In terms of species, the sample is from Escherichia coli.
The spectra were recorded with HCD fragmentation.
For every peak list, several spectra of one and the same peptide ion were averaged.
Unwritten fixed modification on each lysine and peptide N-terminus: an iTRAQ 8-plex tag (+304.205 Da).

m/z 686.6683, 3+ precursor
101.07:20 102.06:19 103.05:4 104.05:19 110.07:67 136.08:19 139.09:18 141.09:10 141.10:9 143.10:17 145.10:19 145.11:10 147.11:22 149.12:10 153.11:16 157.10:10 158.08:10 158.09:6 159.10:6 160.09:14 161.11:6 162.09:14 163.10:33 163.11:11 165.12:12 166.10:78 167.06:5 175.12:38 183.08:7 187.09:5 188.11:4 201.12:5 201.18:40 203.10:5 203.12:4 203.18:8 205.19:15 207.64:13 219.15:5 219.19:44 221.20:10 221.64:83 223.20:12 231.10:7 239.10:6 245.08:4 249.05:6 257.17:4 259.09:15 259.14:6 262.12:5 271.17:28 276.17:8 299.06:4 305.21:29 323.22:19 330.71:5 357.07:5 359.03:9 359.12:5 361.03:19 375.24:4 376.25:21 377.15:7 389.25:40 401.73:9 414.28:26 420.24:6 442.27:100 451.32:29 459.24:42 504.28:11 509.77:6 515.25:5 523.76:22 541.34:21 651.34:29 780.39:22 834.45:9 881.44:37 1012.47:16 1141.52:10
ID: HVFNDEMTEFDLTR, almost certain, 99%
Mods: only the fixed ones | Intensity explained: 51% | Backbone bonds with an ion: 12 of 13 | From protein: D-2-hydroxyglutarate dehydrogenase (ydiJ, P77748) | Protein positions: 246-259 | Protein's organism: Escherichia coli
Peak assignments: b1 at 442.27; b1^2+ at 221.64; imm H at 110.07; b5^2+ at 459.24; y3 at 389.25; y1 at 175.12; y7 at 881.44; y5 at 651.34; tag ion at 305.21; b2^2+ at 271.17; a1 at 414.28; y6 at 780.39; b6^2+ at 523.76; b2 at 541.34; imm M at 104.05; imm E at 102.06; y8 at 1012.47; y4 at 504.28; y9 at 1141.52; b4^2+ at 401.73; y2 at 276.17; int. TE at 231.10; int. FND at 377.15; y2-17 at 259.14; y1-17 at 158.09; int. TE-28 at 203.10; b6-17^2+ at 515.25; int. NDE at 359.12; int. FN at 262.12; int. DE at 245.08